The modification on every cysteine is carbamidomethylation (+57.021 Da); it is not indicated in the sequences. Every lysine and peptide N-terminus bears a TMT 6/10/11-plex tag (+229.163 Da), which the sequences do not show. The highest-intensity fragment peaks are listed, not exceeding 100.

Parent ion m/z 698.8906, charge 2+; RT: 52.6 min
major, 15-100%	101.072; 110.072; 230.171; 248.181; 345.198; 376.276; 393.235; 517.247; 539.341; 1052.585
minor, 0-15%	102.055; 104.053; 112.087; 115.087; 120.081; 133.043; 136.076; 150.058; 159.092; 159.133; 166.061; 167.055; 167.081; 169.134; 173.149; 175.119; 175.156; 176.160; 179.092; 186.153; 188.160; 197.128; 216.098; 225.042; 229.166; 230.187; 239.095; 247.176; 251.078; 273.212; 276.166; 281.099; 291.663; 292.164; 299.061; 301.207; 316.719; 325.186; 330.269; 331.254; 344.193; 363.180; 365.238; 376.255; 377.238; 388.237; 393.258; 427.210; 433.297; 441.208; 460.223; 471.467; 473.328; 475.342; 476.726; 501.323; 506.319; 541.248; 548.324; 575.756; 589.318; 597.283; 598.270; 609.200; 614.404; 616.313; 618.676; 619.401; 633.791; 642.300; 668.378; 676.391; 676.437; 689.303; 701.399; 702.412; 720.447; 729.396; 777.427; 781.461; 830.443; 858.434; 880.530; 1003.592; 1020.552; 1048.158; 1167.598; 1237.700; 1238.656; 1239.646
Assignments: 376.276 [y1 +K]; 539.341 [y2 +Y]; 668.378 [y3 +E]; 781.461 [y4 +L]; 880.530 [y5 +V]; 1052.585 [y7 +GD]; 345.198 [b1 +N(+0.98)]; 517.247 [b3 +GD]; 616.313 [b4 +V]; 729.396 [b5 +L]; 858.434 [b6 +E]; 701.399 [a5]; 830.443 [a6]; 102.055 [E immonium]; 136.076 [Y immonium]; 230.171 [whole tag]
Putative peptide: N(+0.98)GDVLEYK [firm, 99%]
Calculated monoisotopic mass: 1395.7651 Da
Bond coverage: 6 of 7
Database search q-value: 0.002
From protein: Talin 2 (TLN2, A0A669DFJ1)
Location: 77-84
Precursor neutral mass: 1395.767 Da

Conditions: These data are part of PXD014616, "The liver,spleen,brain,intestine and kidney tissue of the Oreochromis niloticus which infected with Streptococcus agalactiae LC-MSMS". Derived from Oreochromis niloticus niloticus. Recorded for this sample: fraction: 5. Digestion protease: trypsin. Recorded with HCD fragmentation (instrument: Q Exactive).